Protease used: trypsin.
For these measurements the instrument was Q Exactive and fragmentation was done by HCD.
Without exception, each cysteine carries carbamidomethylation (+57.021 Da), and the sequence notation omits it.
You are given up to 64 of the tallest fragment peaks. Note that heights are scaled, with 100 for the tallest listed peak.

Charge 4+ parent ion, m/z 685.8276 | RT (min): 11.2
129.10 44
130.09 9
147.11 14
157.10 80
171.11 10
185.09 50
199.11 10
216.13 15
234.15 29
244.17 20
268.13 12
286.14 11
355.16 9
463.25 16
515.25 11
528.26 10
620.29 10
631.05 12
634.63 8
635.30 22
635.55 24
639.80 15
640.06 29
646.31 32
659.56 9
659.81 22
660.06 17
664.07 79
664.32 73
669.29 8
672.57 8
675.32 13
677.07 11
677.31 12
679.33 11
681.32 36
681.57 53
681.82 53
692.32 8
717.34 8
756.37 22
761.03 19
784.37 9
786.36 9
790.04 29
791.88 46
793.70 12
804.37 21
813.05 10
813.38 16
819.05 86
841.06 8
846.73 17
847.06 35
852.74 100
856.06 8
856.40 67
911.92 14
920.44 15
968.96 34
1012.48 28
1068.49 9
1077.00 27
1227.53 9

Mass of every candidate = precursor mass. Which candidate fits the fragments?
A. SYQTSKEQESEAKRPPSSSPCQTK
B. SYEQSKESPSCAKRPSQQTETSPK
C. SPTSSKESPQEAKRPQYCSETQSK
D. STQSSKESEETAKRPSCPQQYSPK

Option C. Number of matched b and y ions: 1 for A, 3 for B, 26 for C and 3 for D.

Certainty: 99%
Marked peaks: y1 147.11, y2 234.15, y4 463.25, y6 679.33, y10 1227.53, y11 2+ 692.32, y12 2+ 756.37, y13 2+ 791.88, y13 3+ 528.26, y14 2+ 856.40, y15 2+ 920.44, y16 2+ 968.96, y16 3+ 646.31, y17 2+ 1012.48, y17 3+ 675.32, y18 2+ 1077.00, y19 3+ 761.03, y20 3+ 790.04, y21 3+ 819.05, y22 3+ 852.74, y22 4+ 639.80, y23 4+ 664.07, b2 185.09, b3 286.14, b7 717.34, b8 804.37, b10 2+ 515.25, b21 3+ 793.70, y1-H2O 129.10, y1-NH3 130.09, y2-H2O 216.13, y15-NH3 2+ 911.92, y18-NH3 2+ 1068.49, b3-H2O 268.13, b4-H2O 355.16, b8-H2O 786.36, a2 157.10, p-H2O 4+ 681.32, p-NH3 4+ 681.57, int PT-CO 171.11, int PT 199.11, y22 4+ isotope 640.06, y23 4+ isotope 664.32, p-NH3 4+ isotope 681.82